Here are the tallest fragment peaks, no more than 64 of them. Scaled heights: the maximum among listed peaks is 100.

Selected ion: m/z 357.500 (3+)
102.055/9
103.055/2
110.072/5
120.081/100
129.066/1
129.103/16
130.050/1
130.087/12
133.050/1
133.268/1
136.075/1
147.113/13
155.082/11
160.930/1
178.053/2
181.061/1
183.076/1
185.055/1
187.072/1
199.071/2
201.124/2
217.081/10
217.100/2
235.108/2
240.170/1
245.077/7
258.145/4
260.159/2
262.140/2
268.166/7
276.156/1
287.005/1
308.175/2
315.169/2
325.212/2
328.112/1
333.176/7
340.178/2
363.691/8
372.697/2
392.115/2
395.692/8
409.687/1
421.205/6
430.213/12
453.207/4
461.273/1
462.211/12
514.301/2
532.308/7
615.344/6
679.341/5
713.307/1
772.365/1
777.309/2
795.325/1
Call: FEDM[Oxidation]AKADK
Assignment confidence: 0.50
Other candidates: FDEM[Oxidation]AKADK (0.45)
Measured neutral mass: 1069.478 Da
Explained peaks (first sequence): 102.055 (E immonium); 120.081 (F immonium); 129.103 (y1-H2O); 130.087 (y1-NH3); 147.113 (y1); 187.072 (internal AD); 217.081 (internal ED-CO); 245.077 (internal ED); 258.145 (y5-NH3^2); 262.140 (y2); 308.175 (y6-CH4SO^2); 315.169 (y3-H2O); 333.176 (y3); 340.178 (y6^2); 392.115 (internal EDM[Oxidation]); 430.213 (y8-CH4SO^2); 453.207 (y8-H2O^2); 461.273 (y4); 462.211 (y8^2); 514.301 (y5-H2O); 532.308 (y5); 615.344 (y6-CH4SO); 679.341 (y6)

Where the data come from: Sample organism: Homo sapiens. The sample: material: colorectal tissue, microdissected cells (FFPE); clinical group: cancer. Proteins were proteolysed with trypsin. Peptide fragmentation: HCD.